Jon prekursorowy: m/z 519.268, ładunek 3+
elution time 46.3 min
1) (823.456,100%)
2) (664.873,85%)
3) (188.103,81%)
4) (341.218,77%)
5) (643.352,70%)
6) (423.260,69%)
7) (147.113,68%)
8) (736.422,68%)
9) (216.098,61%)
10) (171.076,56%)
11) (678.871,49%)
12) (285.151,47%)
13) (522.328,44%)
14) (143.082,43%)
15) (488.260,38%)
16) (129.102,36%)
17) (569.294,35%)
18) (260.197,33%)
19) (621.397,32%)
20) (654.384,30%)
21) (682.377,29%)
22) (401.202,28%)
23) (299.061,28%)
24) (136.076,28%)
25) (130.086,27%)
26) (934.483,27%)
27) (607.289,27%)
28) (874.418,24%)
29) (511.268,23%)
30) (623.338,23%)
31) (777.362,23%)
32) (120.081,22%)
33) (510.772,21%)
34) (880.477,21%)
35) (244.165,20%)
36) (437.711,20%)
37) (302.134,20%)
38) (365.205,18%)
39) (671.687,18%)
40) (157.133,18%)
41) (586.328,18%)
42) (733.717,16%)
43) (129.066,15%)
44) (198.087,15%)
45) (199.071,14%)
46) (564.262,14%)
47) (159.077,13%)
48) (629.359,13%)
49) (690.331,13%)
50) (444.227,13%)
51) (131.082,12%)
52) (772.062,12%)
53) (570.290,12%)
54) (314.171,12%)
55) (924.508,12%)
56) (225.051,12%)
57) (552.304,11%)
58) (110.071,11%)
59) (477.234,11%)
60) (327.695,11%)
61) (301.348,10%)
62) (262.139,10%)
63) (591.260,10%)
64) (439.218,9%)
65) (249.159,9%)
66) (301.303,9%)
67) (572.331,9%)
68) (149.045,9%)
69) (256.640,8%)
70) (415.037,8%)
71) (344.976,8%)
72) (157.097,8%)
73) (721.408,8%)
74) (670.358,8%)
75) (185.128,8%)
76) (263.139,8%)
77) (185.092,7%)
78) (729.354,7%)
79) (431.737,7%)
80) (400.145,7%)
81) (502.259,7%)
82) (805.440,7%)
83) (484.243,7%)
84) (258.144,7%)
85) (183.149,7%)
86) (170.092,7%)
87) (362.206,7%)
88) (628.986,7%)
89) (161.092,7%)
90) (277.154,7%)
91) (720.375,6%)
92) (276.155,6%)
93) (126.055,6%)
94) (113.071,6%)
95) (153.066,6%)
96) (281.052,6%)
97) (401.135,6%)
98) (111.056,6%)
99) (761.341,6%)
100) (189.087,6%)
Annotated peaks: 147.113 is y1 +K, 262.139 is y2 +D, 591.260 is y5 +EAE, 690.331 is y6 +V, 777.362 is y7 +S, 874.418 is y8 +P, 437.711 is y8^2+, 365.205 is b3 +RAH, 256.640 is b4^2+ +F, 569.294 is b5 +G, 285.151 is b5^2+, 682.377 is b6 +L, 129.102 is y1-18, 130.086 is y1-17, 654.384 is a6, 110.071 is immonium H, 120.081 is immonium F
Assignment: RAHFGLPSVEAEDK
Est. probability: 99%
Molecular formula: C68H106N20O22
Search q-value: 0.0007
From protein: AP-1 complex subunit mu-1 (Ap1m1, P35585)
Protein positions: 357-370
Taxon: Mus musculus
Specificity: one end was not made by the enzyme
Order taken from the database: R1-H3, E10-E12

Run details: Sample from Mus musculus. Protease: trypsin. Which instrument and fragmentation? Q Exactive HF and HCD.